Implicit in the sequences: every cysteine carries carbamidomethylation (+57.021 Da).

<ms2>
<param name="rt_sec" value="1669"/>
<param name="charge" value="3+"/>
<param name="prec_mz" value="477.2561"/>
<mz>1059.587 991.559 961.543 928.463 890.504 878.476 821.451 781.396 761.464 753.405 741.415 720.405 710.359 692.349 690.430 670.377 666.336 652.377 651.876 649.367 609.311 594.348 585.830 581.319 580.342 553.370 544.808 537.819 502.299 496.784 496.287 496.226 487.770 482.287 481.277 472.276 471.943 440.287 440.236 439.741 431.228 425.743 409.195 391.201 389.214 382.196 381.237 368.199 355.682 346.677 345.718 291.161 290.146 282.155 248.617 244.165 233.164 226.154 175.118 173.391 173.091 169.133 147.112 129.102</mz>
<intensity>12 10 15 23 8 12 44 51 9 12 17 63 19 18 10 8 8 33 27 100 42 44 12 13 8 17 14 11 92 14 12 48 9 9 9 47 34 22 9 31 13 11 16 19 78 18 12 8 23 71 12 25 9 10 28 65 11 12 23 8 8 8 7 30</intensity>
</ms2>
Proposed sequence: RHDSITAFIVDR
Reliability: 99%
PTMs: none | Elemental formula: C62H100N20O19 | Explained intensity: 54% | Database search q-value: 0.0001 | Protein's organism: Ferrimicrobium acidiphilum | Observed mass: 1428.746 Da | Order not shown by the fragments: R1-D3
Peak identities:
173.09,internal TA
175.12,y1
248.62,b4^2+
290.15,y2
346.68,b6-H2O^2+
355.68,b6^2+
382.20,b7-H2O^2+
389.21,y3
391.20,b7^2+
409.20,b3
496.23,b4
502.30,y4
581.32,a5
609.31,b5
649.37,y5
692.35,b6-H2O
710.36,b6
720.41,y6
753.41,a7
781.40,b7
821.45,y7
928.46,b8

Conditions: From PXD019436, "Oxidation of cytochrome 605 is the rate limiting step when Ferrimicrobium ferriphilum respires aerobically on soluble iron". Organism of origin: Ferrimicrobium acidiphilum DSM 19497. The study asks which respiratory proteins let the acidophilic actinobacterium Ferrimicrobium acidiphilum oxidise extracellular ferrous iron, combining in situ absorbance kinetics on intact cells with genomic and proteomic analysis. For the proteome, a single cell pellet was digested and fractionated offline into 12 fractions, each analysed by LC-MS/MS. Sample conditions: run type: fraction series; strain: DSM 19497; material: cells; fraction: basic reverse phase fraction 10. The protein sample was treated with trypsin for digestion. Instrument: Orbitrap Fusion (fragmentation by HCD).